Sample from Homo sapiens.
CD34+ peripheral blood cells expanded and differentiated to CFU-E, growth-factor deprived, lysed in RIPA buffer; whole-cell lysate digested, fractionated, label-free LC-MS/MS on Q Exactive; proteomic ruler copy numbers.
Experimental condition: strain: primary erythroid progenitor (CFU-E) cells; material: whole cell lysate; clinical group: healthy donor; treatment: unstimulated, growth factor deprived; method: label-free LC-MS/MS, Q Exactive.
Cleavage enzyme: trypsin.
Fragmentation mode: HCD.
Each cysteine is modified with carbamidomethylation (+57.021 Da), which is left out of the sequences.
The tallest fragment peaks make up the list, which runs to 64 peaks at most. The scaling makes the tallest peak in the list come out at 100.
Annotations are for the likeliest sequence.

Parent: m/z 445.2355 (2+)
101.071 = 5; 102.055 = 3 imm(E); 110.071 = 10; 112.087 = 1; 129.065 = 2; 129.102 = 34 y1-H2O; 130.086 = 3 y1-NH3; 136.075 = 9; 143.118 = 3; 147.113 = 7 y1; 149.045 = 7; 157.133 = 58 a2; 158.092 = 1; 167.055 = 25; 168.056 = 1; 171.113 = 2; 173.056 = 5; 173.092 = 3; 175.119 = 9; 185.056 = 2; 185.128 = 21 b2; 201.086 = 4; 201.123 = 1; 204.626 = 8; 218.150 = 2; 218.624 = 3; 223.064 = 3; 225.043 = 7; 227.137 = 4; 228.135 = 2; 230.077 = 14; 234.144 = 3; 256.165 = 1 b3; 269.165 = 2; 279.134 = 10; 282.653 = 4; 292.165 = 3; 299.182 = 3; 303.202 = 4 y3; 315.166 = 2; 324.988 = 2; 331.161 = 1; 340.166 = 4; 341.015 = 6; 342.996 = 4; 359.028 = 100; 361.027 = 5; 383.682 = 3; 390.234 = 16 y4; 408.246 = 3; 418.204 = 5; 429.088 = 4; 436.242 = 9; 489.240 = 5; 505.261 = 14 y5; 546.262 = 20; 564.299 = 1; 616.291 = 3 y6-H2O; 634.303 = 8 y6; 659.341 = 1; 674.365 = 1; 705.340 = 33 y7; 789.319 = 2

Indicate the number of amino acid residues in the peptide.
It has 9 residues.

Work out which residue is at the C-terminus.
Lysine, K.

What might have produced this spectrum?
ALAEN[Deamidated]SGVK (confident)